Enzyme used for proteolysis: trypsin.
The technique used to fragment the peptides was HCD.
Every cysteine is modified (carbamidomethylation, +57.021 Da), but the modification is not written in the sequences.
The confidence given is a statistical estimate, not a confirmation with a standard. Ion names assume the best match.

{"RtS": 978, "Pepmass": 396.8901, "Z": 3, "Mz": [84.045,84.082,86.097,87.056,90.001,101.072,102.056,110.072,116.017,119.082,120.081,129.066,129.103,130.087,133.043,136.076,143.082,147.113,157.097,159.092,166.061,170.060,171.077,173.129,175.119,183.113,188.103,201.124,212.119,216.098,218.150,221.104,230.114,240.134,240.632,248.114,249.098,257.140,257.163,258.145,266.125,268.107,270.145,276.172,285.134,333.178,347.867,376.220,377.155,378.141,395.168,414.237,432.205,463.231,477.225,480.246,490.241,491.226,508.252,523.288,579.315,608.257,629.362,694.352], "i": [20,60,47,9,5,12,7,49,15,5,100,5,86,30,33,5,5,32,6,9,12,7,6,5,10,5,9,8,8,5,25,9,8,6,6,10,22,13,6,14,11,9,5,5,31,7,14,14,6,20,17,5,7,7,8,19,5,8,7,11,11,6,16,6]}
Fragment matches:
y1 +K 147.113
y6 629.362
y9^3 +HFK 347.867
b2 +FH 285.134
b3 +F 432.205
y1-H2O 129.103
y1-NH3 130.087
y4-NH3 414.237
y5-NH3^2 258.145
b8-H2O^2 463.231
a2 257.140
imm. Q-NH3 84.045
imm. K-NH3 84.082
imm. Q 101.072
imm. H 110.072
imm. F 120.081
Putative peptide: FHFKPTQGVK, probability 0.90
Elemental formula: C57H85N15O13; Theoretical neutral mass: 1187.6451 Da; Matched intensity: 50%; Cleavages seen: 5 of 9; Neutral mass: 1187.648 Da; Order taken from the database: P5-V9